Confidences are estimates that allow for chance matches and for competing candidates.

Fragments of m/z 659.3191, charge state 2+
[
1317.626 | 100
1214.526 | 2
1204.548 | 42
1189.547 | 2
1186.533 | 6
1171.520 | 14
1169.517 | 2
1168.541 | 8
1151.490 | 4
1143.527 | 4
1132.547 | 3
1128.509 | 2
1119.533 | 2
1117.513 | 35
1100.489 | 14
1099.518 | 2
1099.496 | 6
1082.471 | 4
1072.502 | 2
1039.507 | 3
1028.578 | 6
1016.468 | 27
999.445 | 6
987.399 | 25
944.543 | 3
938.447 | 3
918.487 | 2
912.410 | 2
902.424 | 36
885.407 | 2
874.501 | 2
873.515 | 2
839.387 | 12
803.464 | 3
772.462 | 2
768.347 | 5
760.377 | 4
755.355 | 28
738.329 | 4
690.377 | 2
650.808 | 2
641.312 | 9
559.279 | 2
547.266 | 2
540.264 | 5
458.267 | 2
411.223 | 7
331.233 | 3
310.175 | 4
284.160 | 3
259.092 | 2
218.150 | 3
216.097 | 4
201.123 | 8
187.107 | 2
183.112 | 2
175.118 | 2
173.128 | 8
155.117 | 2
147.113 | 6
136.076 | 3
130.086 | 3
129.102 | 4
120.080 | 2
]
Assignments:
m/z 147.113: y1 +K
m/z 310.175: y2 +Y
m/z 411.223: y3 +T
m/z 540.264: y4 +E
m/z 641.312: y5 +T
m/z 755.355: y6 +N
m/z 902.424: y7 +F
m/z 1016.468: y8 +N
m/z 1117.513: y9 +T
m/z 1204.548: y10 +S
m/z 201.123: b2 +IS
m/z 1171.520: b10
m/z 129.102: y1-H2O
m/z 130.086: y1-NH3
m/z 738.329: y6-NH3
m/z 999.445: y8-NH3
m/z 1099.496: y9-H2O
m/z 1100.489: y9-NH3
m/z 1186.533: y10-H2O
m/z 183.112: b2-H2O
m/z 284.160: b3-H2O
m/z 173.128: a2
m/z 1143.527: a10
m/z 650.808: prec-NH3^2
m/z 1317.626: prec
m/z 216.097: internal-TN
m/z 120.080: imm F
m/z 136.076: imm Y
Proposed peptides:
* ISTNFNTETYK (prob. 99%)
Modifications: none; Mass error: -0.9 ppm; Share of listed intensity explained: 75%; Cleavages seen: 10 of 10; Order not fixed by the main ion series: none

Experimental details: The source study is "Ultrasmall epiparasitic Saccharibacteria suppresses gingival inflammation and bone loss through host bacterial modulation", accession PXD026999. Species: Schaalia odontolytica. Sample details: material: cell wall; medium: brain heart infusion (BHI) broth; time: 24 h growth; extract: mutanolysin-released cell wall proteins. The proteins had been digested by trypsin. The instrument in this experiment was Orbitrap Fusion.